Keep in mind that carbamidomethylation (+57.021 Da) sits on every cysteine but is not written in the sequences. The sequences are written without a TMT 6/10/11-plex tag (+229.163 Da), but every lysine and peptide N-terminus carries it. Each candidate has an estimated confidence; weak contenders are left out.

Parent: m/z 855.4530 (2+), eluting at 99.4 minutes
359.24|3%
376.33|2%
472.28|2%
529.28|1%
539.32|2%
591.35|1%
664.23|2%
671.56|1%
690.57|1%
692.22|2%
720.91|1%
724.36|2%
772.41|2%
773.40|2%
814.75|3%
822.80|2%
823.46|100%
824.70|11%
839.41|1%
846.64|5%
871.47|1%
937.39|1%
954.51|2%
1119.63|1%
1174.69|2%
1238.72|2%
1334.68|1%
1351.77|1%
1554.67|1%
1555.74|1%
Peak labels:
846.64 p-H2O 2+
1238.72 y8
724.36 y4
539.32 y2
472.28 b2
839.41 b5
529.28 b3
Best match: EIGYM(+15.99)FGQYK
Est. probability: 90%
Modified residues: oxidation on M5
Monoisotopic mass: 1708.8900 Da
Share of listed intensity explained: 9%
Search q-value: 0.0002
Measured neutral mass: 1708.891 Da

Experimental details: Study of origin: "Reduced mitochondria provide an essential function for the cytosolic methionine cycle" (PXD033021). The sample was taken from Paratrimastix pyriformis. Sample conditions: material: cells; tmt channels: differential centrifugation subcellular fractions (LOPIT). Cleavage enzyme: trypsin. The fragmentation method was CID, and the measurements were made on Orbitrap Fusion. Fragment tolerance: 0.5 m/z.